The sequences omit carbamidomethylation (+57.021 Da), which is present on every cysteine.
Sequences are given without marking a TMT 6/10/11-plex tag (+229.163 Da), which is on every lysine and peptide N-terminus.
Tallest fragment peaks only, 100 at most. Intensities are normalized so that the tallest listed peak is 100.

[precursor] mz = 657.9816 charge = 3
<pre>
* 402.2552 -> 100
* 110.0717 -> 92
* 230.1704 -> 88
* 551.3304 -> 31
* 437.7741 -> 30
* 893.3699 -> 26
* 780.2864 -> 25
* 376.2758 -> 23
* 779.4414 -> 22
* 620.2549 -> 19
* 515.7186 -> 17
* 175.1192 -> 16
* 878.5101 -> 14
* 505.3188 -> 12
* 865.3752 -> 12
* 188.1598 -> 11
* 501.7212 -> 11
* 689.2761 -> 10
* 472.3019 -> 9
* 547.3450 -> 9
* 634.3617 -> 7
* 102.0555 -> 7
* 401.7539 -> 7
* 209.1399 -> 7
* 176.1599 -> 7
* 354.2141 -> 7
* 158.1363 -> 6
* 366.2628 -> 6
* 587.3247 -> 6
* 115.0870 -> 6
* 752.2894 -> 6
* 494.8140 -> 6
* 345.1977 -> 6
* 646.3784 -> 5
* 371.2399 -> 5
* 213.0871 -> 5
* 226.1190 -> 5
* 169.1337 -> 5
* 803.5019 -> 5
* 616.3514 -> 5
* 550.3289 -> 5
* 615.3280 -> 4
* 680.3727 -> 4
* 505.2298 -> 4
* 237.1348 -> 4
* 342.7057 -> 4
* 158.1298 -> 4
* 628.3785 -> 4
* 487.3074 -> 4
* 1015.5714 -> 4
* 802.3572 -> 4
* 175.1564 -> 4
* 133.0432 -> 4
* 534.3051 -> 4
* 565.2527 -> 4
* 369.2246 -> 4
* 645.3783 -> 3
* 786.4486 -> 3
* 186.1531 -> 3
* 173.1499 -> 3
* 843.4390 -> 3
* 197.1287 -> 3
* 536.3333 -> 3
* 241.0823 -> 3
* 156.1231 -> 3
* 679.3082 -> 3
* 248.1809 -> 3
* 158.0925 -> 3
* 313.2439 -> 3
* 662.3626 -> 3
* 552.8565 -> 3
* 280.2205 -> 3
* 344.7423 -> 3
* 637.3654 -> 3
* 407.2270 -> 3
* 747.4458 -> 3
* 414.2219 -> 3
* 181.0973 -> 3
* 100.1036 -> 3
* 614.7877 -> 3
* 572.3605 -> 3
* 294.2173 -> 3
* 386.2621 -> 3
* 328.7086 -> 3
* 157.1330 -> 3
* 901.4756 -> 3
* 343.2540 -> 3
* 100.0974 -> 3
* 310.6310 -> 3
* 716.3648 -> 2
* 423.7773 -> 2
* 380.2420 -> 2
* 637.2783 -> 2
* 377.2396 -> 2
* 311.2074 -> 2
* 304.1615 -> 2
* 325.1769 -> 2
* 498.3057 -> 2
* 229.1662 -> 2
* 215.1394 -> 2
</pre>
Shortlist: {"DCDCLHVVEPM[Oxidation]PVR": 0.99}
Modified residues: oxidation on M11; Calculated mass: 1970.9215 Da; Precursor mass error: +0.7 ppm; Matched intensity: 49%; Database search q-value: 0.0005; Source protein: Transmembrane protein 9B (Tmem9b, Q9JJR8); Species: Mus musculus; Measured neutral mass: 1970.923 Da; Order not fixed by the main ion series: P10-M11, P12-V13
Explained peaks:
- Imm-H, 110.0717
- tag ion, 230.1704
- y5-CH4SO, 551.3304
- b5, 893.3699
- b4, 780.2864
- y7-CH4SO, 779.4414
- b3, 620.2549
- b6++, 515.7186
- y1, 175.1192
- y8-CH4SO, 878.5101
- a5, 865.3752
- Imm-E, 102.0555
- y3-NH3, 354.2141
- a4, 752.2894
- b1, 345.1977
- y3, 371.2399
- y5, 615.3280
- y6-CH4SO, 680.3727
- b2, 505.2298
- y9-CH4SO, 1015.5714
- Imm-C(cam), 133.0432
- b7++, 565.2527
- y7, 843.4390
- b9++, 679.3082
- y1-NH3, 158.0925
- b8++, 614.7877

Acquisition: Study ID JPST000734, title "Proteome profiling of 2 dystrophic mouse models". Derived from Mus musculus. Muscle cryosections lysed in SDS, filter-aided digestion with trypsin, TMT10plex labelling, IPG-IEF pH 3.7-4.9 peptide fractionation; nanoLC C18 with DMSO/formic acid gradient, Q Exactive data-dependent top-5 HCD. Conditions of this sample: strain: C57BL/6 background; material: tibialis anterior muscle; health: mixed: healthy and Duchenne muscular dystrophy models; multiplexed genotypes: wild type, mdx, mdx52 (3 mice each); fraction: IEF fraction 45. Protease: trypsin. Tandem mass spectra were obtained on Q Exactive by means of HCD fragmentation.